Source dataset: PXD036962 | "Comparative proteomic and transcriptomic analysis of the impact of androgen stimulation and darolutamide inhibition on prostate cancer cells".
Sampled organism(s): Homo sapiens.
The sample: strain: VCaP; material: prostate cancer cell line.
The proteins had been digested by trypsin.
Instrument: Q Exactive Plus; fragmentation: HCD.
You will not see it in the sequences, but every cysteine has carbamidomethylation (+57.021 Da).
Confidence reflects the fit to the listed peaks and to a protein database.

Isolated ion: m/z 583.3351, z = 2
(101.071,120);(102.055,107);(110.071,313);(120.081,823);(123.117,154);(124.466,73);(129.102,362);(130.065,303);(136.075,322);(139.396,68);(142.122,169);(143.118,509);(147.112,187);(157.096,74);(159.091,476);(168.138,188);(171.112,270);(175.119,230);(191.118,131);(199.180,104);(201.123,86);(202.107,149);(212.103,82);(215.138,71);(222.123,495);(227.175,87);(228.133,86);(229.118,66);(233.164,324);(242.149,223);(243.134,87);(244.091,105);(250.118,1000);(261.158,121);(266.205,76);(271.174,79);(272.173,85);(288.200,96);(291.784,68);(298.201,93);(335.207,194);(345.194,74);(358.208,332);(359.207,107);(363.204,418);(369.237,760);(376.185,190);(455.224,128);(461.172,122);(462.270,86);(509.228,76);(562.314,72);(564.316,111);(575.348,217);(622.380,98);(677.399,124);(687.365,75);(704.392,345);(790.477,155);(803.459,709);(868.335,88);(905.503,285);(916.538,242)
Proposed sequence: LFDLLFEIR, 0.99
PTMs: none
Precursor mass error: +1.2 ppm
Intensity explained: 20%
Bond coverage: 6 of 8
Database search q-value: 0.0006
From protein: Exocyst complex component 6 (EXOC6, Q8TAG9)
Position in protein: 413-421
Stretches of unproven order: L1-F2, F6-E7
Ions assigned:
y1: 175.119
y2: 288.200
y4: 564.316
y5: 677.399
y6: 790.477
y7: 905.503
b2: 261.158
b3: 376.185
y2-NH3: 271.174
a2: 233.164
E immonium: 102.055
F immonium: 120.081